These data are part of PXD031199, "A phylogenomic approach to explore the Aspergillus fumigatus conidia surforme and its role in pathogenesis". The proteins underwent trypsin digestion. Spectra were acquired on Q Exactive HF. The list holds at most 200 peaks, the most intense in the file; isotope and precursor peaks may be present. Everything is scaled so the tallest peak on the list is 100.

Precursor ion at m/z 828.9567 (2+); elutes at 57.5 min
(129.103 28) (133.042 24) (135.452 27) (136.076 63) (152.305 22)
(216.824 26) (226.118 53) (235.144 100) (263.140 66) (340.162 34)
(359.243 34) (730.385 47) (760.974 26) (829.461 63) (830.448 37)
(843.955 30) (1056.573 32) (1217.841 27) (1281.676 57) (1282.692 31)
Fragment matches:
* 136.076 = imm. Y
* 226.118 = internal-PQ
* 235.144 = a2
* 263.140 = b2
* 340.162 = internal-PQN
* 359.243 = y3
* 730.385 = y7
* 1056.573 = y10
* 1281.676 = y12
Potential peptides:
- YVLPQNLVANADLAR (prob. 90%)
PTMs: none; Calculated monoisotopic mass: 1655.8995 Da; Matched intensity: 59%; Cleavages seen: 5 of 14; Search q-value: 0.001; Neutral mass: 1655.899 Da; Specificity: one end was not made by the enzyme; Order taken from the database: Y1-V2, P4-Q5, N6-V8, A9-D12, L13-R15